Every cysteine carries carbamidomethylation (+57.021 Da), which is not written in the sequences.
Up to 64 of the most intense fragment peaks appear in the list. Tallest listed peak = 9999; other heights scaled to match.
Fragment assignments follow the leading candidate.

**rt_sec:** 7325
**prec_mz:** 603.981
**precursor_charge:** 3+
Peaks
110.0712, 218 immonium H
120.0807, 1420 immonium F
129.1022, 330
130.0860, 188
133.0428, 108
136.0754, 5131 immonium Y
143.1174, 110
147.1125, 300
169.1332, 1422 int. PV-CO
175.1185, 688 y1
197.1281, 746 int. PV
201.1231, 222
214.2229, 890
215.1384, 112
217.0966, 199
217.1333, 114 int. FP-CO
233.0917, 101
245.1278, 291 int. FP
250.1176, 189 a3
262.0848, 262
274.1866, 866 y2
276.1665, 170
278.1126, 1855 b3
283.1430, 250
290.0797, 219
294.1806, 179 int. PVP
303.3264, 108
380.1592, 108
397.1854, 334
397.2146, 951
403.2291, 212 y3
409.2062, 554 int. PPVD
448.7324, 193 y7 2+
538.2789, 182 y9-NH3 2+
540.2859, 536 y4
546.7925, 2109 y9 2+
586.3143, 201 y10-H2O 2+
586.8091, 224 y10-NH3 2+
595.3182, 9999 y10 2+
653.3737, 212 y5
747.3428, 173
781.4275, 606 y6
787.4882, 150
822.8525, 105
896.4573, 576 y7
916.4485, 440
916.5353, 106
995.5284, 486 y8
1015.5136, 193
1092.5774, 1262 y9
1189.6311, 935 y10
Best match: GGYFPVPPVDQLHEVR
How sure: 99%
Runners-up: none found
PTMs: none
Calculated monoisotopic mass: 1808.9210 Da
Explained intensity: 84%
Bonds covered: 11 of 15
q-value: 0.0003
Precursor neutral mass: 1808.921 Da
Order not fixed by the main ion series: G1-Y3, F4-V6

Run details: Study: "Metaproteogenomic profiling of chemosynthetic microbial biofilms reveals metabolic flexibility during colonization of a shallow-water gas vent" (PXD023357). The digestion used trypsin.